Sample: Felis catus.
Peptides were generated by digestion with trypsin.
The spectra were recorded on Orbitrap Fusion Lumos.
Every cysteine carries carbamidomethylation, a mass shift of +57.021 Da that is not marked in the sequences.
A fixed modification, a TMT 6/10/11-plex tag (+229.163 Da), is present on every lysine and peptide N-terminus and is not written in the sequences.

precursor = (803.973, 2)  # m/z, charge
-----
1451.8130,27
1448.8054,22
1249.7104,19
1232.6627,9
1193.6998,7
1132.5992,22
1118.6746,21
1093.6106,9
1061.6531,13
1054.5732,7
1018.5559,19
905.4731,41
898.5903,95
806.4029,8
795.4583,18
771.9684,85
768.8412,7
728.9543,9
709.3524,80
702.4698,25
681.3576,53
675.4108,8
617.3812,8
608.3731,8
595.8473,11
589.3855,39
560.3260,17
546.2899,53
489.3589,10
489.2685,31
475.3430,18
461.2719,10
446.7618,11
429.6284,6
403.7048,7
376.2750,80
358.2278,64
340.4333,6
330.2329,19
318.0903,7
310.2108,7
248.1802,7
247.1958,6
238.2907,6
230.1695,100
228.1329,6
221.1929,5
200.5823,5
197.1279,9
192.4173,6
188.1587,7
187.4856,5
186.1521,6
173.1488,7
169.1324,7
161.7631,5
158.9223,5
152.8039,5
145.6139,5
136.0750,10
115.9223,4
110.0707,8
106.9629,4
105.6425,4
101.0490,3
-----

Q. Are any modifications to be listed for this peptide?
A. No modifications to list.

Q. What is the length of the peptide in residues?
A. Length: 10 residues.

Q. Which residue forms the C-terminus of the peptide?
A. K, lysine.

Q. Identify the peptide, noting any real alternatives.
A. {"QMGYPVLNVK": 0.99}

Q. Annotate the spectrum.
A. {"y1": 376.28, "y2": 475.34, "y3": 589.39, "y4": 702.47, "y6": 898.59, "y7": 1061.65, "y8": 1118.67, "y9": 1249.71, "b1": 358.23, "b2": 489.27, "b3": 546.29, "b4": 709.35, "b5": 806.40, "b6": 905.47, "b7": 1018.56, "b8": 1132.60, "a1": 330.23, "a2": 461.27, "a4": 681.36, "precursor-NH3^2": 795.46, "internal PV-CO": 169.13, "internal PV": 197.13, "internal LN": 228.13, "internal PVL": 310.21, "Y immonium": 136.08, "tag ion": 230.17}

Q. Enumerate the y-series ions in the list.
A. y1, y2, y3, y4, y6, y7, y8 and y9.

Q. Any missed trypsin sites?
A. Missed sites: 0.

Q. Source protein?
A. Aminopeptidase (ENPEP, A0ABI7YXB6), residues 536 to 545.

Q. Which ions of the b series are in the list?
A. b1, b2, b3, b4, b5, b6, b7 and b8.